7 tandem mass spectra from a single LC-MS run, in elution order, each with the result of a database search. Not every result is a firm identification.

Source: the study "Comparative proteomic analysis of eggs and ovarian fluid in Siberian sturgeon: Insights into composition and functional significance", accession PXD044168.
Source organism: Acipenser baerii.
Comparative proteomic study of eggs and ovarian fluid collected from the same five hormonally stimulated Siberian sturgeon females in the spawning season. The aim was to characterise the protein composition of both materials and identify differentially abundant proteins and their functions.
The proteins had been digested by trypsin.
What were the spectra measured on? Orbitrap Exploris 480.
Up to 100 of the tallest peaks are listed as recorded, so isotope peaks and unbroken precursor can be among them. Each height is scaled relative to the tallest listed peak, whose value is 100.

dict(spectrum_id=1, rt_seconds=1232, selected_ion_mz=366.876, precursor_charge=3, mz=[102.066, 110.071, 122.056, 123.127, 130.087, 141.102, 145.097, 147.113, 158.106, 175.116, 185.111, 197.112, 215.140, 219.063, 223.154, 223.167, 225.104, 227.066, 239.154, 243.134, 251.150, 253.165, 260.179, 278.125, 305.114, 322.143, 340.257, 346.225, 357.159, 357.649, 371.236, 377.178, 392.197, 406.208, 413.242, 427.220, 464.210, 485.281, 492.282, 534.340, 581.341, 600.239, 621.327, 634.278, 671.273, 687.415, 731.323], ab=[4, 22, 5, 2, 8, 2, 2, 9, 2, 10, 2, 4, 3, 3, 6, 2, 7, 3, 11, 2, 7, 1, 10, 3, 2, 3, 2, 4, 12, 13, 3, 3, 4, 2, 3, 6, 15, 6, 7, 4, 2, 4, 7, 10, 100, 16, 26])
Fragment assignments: 175.12 [y1], 377.18 [y3], 464.21 [y4], 251.15 [b2], 534.34 [b5], 346.23 [b3-18], 223.15 [a2], 110.07 [Imm-H]
Top hit: HIIIGVSSDR isolated at M+2 0.75

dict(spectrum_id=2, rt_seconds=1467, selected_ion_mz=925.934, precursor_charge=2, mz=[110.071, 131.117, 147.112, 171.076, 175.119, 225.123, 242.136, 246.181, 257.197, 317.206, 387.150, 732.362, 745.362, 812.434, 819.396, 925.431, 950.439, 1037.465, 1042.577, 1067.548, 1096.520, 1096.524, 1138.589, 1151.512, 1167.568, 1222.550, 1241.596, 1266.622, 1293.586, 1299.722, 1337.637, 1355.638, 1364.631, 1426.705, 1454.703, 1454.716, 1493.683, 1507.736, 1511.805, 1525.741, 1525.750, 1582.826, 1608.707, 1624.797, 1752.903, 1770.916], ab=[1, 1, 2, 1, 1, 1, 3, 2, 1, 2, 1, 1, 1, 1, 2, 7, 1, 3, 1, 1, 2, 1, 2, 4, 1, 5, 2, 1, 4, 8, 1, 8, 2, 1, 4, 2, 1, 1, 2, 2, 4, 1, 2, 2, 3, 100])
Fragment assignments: 175.12 [y1], 732.36 [y7], 819.40 [y8], 950.44 [y9], 1037.47 [y10], 1151.51 [y11], 1222.55 [y12], 1293.59 [y13], 1364.63 [y14], 1493.68 [y15], 1608.71 [y16], 225.12 [b2-17]
Top hit: LQDEAAANSMSGTGNLDR isolated at M+1 0.90

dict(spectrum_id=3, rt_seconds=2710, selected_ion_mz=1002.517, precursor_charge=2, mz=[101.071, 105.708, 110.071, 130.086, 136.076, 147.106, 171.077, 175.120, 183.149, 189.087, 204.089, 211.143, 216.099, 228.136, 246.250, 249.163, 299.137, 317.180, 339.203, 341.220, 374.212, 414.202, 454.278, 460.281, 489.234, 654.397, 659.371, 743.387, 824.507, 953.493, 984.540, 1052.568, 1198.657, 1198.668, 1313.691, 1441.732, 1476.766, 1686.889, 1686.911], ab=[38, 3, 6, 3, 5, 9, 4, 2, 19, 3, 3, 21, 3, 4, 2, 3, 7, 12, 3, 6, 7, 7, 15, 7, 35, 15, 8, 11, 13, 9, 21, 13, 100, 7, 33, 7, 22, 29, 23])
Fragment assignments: 454.28 [y4], 654.40 [y6], 824.51 [y8], 1198.66 [y11], 1313.69 [y12], 1476.77 [y13], 1686.89 [y15], 189.09 [b2], 414.20 [b4], 130.09 [y1-17], 171.08 [b2-18], 299.14 [b3-18], 183.15 [internal PL-28], 211.14 [internal PL], 216.10 [internal SQ], 339.20 [internal QPL], 374.21 [internal PLY], 489.23 [internal PLYD], 101.07 [Imm-Q], 110.07 [Imm-H], 136.08 [Imm-Y]
Top hit: TSQPLYDPNYGISIHAVK isolated at M+1 0.99

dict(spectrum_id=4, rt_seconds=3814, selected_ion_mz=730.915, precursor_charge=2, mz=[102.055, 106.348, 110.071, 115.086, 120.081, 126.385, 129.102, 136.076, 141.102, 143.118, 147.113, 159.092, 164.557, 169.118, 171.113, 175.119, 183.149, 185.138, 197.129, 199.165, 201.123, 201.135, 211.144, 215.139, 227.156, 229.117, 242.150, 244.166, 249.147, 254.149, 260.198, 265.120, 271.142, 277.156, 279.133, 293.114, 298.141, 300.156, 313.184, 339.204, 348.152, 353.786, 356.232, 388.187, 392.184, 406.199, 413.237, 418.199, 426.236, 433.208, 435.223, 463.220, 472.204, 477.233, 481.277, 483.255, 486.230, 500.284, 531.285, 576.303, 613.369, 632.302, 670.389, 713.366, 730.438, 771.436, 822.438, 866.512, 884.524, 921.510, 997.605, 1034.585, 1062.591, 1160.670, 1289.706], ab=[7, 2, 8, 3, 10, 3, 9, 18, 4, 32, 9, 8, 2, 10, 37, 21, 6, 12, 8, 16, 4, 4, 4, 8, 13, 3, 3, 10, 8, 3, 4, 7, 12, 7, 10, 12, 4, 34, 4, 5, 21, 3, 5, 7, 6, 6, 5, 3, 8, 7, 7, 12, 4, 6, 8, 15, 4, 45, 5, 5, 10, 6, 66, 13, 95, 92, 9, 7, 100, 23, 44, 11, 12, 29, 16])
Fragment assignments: 175.12 [y1], 500.28 [y4], 613.37 [y5], 670.39 [y6], 771.44 [y7], 884.52 [y8], 997.61 [y9], 1160.67 [y10], 1289.71 [y11], 171.11 [b2], 300.16 [b3], 463.22 [b4], 576.30 [b5], 483.26 [y4-17], 866.51 [y8-18], 143.12 [a2], 435.22 [a4], 183.15 [internal IP-28], 197.13 [internal PV], 201.12 [internal VE-28], 211.14 [internal IP], 215.14 [internal LT], 229.12 [internal VE], 265.12 [internal EY-28], 277.16 [internal YL], 293.11 [internal EY], 388.19 [internal EYL-18], 392.18 [internal VEY], 406.20 [internal EYL], 102.06 [Imm-E], 136.08 [Imm-Y]
Top hit: AVEYLLTGIPVER isolated at M+1 0.99

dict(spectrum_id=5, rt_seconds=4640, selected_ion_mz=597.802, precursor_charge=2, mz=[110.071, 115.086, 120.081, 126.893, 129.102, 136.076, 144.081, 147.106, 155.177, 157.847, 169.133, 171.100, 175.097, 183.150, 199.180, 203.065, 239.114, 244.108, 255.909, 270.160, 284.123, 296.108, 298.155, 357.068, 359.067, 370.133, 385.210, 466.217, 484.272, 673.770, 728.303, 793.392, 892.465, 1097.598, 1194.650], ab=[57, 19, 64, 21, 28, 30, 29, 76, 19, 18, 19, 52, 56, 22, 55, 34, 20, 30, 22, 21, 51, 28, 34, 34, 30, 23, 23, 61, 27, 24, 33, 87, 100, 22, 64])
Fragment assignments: 296.11 [y2], 466.22 [y4], 793.39 [y7], 892.47 [y8], 203.07 [b2], 129.10 [y1-18], 284.12 [b3-18], 385.21 [internal DVIG]
Top hit: DSVVDVIGIC[Methylthio]K isolated at M+1 0.99

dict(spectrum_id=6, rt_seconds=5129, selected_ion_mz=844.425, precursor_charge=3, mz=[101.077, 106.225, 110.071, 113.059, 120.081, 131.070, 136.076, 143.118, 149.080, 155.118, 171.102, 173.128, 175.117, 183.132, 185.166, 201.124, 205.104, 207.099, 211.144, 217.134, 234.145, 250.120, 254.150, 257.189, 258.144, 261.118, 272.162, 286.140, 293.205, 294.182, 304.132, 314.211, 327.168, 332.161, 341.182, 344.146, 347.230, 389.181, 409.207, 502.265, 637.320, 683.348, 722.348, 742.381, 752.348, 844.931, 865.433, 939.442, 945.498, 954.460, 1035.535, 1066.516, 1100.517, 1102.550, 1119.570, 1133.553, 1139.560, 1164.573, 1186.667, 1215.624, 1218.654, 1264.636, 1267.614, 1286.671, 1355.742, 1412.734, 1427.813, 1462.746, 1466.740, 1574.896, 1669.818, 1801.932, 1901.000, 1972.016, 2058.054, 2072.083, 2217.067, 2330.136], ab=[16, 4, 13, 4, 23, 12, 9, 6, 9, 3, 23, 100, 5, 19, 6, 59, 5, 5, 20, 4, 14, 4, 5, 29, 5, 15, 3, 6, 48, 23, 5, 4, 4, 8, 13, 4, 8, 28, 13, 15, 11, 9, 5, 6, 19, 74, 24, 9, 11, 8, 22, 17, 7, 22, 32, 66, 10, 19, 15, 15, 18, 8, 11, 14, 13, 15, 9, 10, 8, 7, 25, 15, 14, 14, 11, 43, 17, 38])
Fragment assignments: 294.18 [y2], 409.21 [y3], 205.10 [y3(2+)], 637.32 [y5], 752.35 [y6], 865.43 [y7], 1035.54 [y9], 1164.57 [y10], 1462.75 [y13], 2217.07 [y20], 2330.14 [y21], 201.12 [b2], 314.21 [b3], 1139.56 [b11], 1267.61 [b12], 1100.52 [y20-17(2+)], 173.13 [a2], 254.15 [internal LSA-18], 272.16 [internal LSA], 286.14 [internal VEG], 344.15 [internal LDD], 110.07 [Imm-H], 120.08 [Imm-F]
Top hit: TVLSANVDHMAQVEGLLDDIDFK isolated at M+1 0.99

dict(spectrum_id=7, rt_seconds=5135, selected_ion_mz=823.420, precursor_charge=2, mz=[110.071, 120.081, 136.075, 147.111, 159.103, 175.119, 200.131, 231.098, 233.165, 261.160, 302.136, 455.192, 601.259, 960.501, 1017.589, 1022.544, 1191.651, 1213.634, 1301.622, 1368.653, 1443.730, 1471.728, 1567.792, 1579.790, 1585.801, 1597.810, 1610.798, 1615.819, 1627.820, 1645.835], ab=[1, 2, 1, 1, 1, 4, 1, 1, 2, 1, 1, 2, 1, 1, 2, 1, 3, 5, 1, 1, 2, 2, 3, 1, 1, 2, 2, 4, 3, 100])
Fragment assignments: 175.12 [y1], 1017.59 [y9], 1191.65 [y11], 261.16 [b2], 455.19 [b4], 1301.62 [b12], 1471.73 [b14], 1368.65 [y13-17], 233.17 [a2], 1443.73 [a14], 1645.84 [p], 120.08 [Imm-F]
Top hit: FLGDSSPPIFAFVAR with a sodium ion in place of a proton (+21.982 Da) (unlocalised) 0.40